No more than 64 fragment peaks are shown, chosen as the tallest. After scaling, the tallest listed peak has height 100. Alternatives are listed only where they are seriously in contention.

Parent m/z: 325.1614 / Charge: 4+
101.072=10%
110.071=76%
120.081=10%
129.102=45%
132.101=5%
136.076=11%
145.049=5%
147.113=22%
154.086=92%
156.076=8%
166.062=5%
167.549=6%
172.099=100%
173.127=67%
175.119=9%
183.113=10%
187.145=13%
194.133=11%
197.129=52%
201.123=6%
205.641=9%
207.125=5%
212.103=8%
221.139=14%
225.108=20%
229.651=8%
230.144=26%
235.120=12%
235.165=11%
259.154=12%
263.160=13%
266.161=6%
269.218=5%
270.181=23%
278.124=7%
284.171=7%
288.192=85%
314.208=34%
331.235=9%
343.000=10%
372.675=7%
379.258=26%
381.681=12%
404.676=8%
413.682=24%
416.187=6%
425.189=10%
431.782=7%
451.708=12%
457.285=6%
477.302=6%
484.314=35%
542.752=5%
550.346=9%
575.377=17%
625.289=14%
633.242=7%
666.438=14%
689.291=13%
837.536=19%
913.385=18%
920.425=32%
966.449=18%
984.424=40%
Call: LTVASHEEM[+15.9949]HK (0.99)
Chemical formula: C54H88N16O19S; Calculated mass: 1296.6132 Da; Error: +2.5 ppm; Matched intensity: 32%; Cleavages seen: 6 of 10; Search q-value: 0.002; Observed mass: 1296.616 Da
Fragment annotation: 110.071 immonium H | 129.102 y1-H2O | 147.113 y1 | 187.145 a2 | 197.129 b2-H2O | 266.161 y2-H2O | 284.171 y2 | 314.208 b3 | 381.681 y6-CH4SO^2 | 404.676 y6-H2O^2 | 413.682 y6^2 | 689.291 y5 | 913.385 y7 | 920.425 y8-CH4SO | 984.424 y8

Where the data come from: The sample was digested using trypsin.